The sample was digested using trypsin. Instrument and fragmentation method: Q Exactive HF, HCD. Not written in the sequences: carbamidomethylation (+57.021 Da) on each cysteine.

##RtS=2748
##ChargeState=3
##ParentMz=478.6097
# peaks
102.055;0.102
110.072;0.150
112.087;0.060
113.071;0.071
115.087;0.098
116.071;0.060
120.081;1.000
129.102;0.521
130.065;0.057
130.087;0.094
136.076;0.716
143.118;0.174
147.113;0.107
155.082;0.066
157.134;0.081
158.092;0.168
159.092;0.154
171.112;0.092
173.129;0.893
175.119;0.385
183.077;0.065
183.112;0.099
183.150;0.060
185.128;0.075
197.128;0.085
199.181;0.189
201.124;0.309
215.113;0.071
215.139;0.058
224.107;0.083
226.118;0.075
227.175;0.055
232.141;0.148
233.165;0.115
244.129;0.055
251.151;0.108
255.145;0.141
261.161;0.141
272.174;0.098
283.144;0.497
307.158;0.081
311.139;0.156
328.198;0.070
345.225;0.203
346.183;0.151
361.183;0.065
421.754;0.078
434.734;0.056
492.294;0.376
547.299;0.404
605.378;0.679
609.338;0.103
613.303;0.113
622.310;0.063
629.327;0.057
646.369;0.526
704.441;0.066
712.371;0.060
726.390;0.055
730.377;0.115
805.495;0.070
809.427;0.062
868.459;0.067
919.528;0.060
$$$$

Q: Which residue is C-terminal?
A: The residue is arginine (R).

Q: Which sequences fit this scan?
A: SLADKNTVLFLGR
Confidence: firm

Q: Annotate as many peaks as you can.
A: immonium R-17 (112.087), immonium F (120.081), LG-28 internal (143.118), LA-28 internal (157.134), y1-17 (158.092), LG internal (171.112), a2 (173.129), y1 (175.119), b2-18 (183.112), LA internal (185.128), b2 (201.124), y2-17 (215.113), y2 (232.141), LF-28 internal (233.165), DK internal (244.129), LF internal (261.161), y3-17 (328.198), y3 (345.225), y4 (492.294), y5 (605.378), b6 (629.327), y6 (704.441), b7-18 (712.371), b7 (730.377), y7 (805.495)

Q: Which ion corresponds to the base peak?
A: That peak, m/z 120.081, is immonium F: the immonium ion of phenylalanine.

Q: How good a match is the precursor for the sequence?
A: The calculated value is m/z 478.6085, and the resulting error is +2.4 ppm.

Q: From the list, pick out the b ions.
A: b2, b6 and b7.